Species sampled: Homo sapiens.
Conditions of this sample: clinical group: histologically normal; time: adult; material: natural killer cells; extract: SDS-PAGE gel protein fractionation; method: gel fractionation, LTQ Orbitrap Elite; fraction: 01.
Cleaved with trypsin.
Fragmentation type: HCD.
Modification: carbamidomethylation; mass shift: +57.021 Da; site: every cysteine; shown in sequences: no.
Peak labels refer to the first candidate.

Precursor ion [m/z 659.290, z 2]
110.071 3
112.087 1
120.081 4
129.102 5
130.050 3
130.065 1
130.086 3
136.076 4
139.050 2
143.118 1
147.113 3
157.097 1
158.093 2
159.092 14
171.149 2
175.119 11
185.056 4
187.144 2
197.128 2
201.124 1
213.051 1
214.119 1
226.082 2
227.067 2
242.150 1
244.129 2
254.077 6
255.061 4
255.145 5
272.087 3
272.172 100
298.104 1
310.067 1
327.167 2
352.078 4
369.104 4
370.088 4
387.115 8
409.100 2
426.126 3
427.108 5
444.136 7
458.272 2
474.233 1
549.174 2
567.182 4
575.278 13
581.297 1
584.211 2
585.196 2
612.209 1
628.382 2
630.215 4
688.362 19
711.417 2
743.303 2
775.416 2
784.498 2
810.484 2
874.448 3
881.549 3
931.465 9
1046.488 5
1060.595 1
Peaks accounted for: 112.087 -> immonium R-17 | 130.050 -> a1 | 158.093 -> y1-17 | 159.092 -> immonium W | 175.119 -> y1 | 254.077 -> b2-18 | 255.061 -> b2-17 | 255.145 -> y2-17 | 272.087 -> b2 | 272.172 -> y2 | 369.104 -> b3-18 | 370.088 -> b3-17 | 387.115 -> b3 | 426.126 -> b4-18 | 427.108 -> b4-17 | 444.136 -> b4 | 474.233 -> y4 | 575.278 -> y5 | 612.209 -> b5-18 | 630.215 -> b5 | 688.362 -> y6 | 743.303 -> b6 | 874.448 -> y7 | 931.465 -> y8 | 1046.488 -> y9
Candidates, best first:
  [+42.0106]-DNDGWLTSDPR [99%]
PTMs: acetylation on the N-terminus; Formula: C55H80N16O22; From protein: Fibrinogen beta chain (FGB, P02675); Residues the ladder does not order: D1-N2, S8-D9